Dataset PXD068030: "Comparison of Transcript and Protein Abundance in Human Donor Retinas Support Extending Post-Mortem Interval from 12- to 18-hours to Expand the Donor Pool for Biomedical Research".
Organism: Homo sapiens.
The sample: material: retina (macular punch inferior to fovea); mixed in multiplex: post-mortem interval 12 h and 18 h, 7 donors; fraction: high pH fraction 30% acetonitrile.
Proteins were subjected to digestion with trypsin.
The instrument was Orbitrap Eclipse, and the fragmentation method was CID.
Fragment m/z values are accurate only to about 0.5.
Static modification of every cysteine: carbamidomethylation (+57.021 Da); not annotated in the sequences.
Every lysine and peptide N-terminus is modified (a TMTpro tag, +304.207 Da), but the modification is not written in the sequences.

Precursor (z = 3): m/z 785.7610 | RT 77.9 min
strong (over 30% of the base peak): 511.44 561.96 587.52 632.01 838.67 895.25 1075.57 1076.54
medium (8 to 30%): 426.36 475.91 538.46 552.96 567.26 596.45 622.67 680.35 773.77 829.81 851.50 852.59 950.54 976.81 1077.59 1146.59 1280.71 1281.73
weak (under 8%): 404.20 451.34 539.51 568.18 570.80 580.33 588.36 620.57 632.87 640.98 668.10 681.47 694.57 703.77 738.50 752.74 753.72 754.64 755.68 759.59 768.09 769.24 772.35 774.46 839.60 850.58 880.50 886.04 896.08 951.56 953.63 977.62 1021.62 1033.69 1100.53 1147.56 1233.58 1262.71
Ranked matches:
1. TNAFLVATSAPQAVLYNDR (99%)
PTMs: only the fixed ones; Molecular formula: C99[13C]7H168N26[15N]2O32; Theoretical neutral mass: 2354.2555 Da; Bonds covered: 12 of 18; Taxon: Homo sapiens; Stretches of unproven order: T1-F4, P11-Q12, A13-V14, D18-R19
Marked peaks: 404.20 -> y3, 475.91 -> b6^2+, 511.44 -> b7^2+, 538.46 -> y9^2+, 561.96 -> b8^2+, 567.26 -> y4, 568.18 -> y4 isotope, 596.45 -> b9-H2O^2+, 632.01 -> b10-H2O^2+, 640.98 -> b10^2+, 680.35 -> y5, 681.47 -> y5 isotope, 738.50 -> b4, 838.67 -> b14^2+, 850.58 -> y7, 851.50 -> b5, 886.04 -> b15-H2O^2+, 895.25 -> b15^2+, 950.54 -> b6, 951.56 -> b6 isotope, 976.81 -> b16^2+, 1021.62 -> b7, 1033.69 -> b17^2+, 1075.57 -> y9, 1076.54 -> y9 isotope, 1146.59 -> y10, 1147.56 -> y10 isotope, 1233.58 -> y11, 1262.71 -> b10-H2O, 1280.71 -> b10, 1281.73 -> b10 isotope